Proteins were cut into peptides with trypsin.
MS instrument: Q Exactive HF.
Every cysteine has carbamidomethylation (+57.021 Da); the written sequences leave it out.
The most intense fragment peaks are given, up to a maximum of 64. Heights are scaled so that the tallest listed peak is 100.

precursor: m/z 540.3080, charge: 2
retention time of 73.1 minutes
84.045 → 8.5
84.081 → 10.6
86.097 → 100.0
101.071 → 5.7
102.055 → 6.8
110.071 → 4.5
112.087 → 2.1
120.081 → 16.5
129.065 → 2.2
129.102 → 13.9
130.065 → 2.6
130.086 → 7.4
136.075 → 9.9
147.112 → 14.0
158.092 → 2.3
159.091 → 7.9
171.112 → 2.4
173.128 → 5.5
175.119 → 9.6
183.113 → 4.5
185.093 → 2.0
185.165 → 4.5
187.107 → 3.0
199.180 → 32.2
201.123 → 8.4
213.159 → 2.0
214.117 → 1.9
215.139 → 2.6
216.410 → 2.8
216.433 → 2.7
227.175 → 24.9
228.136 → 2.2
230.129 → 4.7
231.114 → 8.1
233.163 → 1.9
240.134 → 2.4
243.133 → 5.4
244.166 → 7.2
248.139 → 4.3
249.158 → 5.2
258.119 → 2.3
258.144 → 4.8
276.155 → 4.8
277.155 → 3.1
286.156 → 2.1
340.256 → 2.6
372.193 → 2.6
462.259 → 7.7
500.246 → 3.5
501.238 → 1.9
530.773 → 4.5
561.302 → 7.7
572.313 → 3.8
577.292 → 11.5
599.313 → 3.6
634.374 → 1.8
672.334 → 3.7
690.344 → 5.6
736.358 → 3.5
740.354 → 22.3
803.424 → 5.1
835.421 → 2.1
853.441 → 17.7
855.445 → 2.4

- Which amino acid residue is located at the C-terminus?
  It is arginine (R).

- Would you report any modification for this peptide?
  The answer is no.

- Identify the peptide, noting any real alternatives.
  1. LLIYEVSSR: 0.95

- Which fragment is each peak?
  y1 (175.119); y5 (577.292); y6 (740.354); y7 (853.441); b2 (227.175); b3 (340.256); y1-NH3 (158.092); a2 (199.180); int(VS) (187.107); int(IY-CO) (249.158); int(IY) (277.155); immonium E-H2O (84.045); immonium L/I (86.097); immonium E (102.055); immonium R-NH3 (112.087); immonium Y (136.075)